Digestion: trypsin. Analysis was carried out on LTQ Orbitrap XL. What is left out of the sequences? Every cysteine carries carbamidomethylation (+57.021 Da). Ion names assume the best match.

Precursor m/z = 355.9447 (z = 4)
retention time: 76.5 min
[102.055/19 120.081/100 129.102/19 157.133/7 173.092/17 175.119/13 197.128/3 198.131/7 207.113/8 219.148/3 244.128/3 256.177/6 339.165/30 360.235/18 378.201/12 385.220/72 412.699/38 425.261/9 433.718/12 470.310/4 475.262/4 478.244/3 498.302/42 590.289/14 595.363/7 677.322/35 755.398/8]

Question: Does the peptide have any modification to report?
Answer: No reportable modification.

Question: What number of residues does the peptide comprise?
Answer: A total of 12 residues.

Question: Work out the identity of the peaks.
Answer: 175.119 [y1], 360.235 [y3], 475.262 [y4], 590.289 [y5], 677.322 [y6], 339.165 [y6 2+], 412.699 [y7 2+], 256.177 [b2], 385.220 [b3], 498.302 [b4], 120.081 [b2-NH3 2+], 470.310 [a4], 244.128 [int(DK)], 102.055 [imm E]

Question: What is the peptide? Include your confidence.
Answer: RVEIVFSDDKGR (confidence 0.99)

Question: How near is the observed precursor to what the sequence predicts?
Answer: Taking 355.9440 as the calculated m/z, the error equals +1.9 ppm.

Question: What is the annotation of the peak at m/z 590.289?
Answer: Peak at m/z 590.289, assigned y5: the last 5 residues (DDKGR), charge 1+.

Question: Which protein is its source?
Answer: OmpA family protein (PP_4198, Q88FA0), residues 254 to 265.

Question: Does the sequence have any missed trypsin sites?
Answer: Total missed: 2 (after R1 and K10).